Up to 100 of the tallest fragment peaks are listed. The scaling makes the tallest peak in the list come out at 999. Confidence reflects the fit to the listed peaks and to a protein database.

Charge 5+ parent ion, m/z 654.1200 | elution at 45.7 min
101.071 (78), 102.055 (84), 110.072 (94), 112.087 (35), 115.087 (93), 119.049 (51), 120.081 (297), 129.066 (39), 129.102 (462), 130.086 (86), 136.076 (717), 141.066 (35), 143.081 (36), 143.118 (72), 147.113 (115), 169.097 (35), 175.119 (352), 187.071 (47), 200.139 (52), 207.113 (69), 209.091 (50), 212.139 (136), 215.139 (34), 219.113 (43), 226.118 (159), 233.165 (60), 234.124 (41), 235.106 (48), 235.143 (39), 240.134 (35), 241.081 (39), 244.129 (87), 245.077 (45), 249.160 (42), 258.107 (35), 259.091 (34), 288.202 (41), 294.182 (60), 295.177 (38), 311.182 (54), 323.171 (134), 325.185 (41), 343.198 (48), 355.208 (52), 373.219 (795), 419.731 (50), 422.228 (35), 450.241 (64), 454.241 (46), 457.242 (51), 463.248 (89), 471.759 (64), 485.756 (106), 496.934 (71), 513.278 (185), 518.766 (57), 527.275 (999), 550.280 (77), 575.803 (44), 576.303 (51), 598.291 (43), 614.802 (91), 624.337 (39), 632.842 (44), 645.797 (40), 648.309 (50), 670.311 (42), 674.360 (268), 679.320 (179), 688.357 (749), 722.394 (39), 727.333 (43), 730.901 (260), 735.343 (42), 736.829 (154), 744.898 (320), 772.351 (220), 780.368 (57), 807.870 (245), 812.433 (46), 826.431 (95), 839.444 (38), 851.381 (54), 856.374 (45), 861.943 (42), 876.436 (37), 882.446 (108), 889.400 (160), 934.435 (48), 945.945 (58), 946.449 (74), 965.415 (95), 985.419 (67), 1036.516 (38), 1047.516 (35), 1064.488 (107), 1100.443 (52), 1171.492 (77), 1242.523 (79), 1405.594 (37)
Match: RIRGPEESQPPQLYAADEEEAPGTRDPTR at M+1
ID confidence: high
Molecular formula: C137H217N43O50; Cleavages seen: 17 of 28; Observed mass: 3265.564 Da (M+1 peak)
Annotated peaks: 101.071 = Imm-Q; 102.055 = Imm-E; 112.087 = Imm-R-17; 115.087 = int AA-28; 136.076 = Imm-Y; 143.081 = int AA; 169.097 = int AP; 175.119 = y1; 187.071 = int AD; 207.113 = int YA-28; 226.118 = int QP; 235.106 = int YA; 241.081 = int EE-18; 245.077 = int DE; 258.107 = int AAD; 259.091 = int EE; 311.182 = int RGP; 323.171 = int QPP; 355.208 = b6(2+); 373.219 = y3; 419.731 = b7(2+); 450.241 = y8(2+); 454.241 = b8-18(2+); 463.248 = b8(2+); 485.756 = y9(2+); 496.934 = b13(3+); 518.766 = b9-17(2+); 527.275 = b9(2+); 550.280 = y10(2+); 575.803 = b10(2+); 576.303 = b10(2+) isotope; 614.802 = y11(2+); 670.311 = y12-18(2+); 679.320 = y12(2+); 688.357 = b12(2+); 736.829 = y13(2+); 744.898 = b13(2+); 772.351 = y14(2+); 807.870 = y15(2+); 826.431 = b14(2+); 861.943 = b15(2+); 882.446 = y8-17; 889.400 = y16(2+); 945.945 = y17(2+); 946.449 = y17(2+) isotope; 1036.516 = b9-17

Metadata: The sample derives from Homo sapiens. Experimental condition: material: peripheral blood mononuclear cells; treatment: untreated control; extract: nuclear proteins; method: Q Exactive LC-MS/MS. The peptides result from digestion with trypsin. Method used for fragmentation: HCD.